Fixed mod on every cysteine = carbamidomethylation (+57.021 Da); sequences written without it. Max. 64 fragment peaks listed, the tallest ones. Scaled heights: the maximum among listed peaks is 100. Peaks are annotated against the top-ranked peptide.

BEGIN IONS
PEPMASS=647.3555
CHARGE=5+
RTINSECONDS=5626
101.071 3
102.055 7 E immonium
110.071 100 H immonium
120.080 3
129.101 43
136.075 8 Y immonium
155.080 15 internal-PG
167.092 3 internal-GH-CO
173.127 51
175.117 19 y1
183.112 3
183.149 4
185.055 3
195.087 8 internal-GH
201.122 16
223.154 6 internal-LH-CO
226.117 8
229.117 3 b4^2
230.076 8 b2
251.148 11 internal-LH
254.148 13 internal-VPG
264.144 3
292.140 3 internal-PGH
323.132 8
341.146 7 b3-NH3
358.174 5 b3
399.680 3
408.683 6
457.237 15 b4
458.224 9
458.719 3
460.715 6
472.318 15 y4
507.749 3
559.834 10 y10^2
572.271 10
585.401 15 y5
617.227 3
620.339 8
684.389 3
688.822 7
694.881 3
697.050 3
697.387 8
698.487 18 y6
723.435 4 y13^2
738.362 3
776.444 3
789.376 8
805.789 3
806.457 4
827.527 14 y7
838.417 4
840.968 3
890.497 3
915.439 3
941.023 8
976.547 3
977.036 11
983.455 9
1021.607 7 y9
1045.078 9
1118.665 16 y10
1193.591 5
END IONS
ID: DNKVPGVLYGHGSDPLHLTLPGHELLLALR via the M+1 peak
Posterior probability: 90%
Mods: none | Share of listed intensity explained: 52% | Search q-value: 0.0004 | From protein: Large ribosomal subunit protein bL25 (rplY, Q9K3T9) | Residues: 25-54 | Order taken from the database: D1-N2, P5-H17, L18-L20, G22-H23, L27-L29

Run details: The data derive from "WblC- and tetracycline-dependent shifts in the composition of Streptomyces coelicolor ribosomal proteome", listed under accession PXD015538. Species: Streptomyces coelicolor A3(2). Cleaved with trypsin. Fragmentation was carried out by HCD, with Q Exactive as the instrument.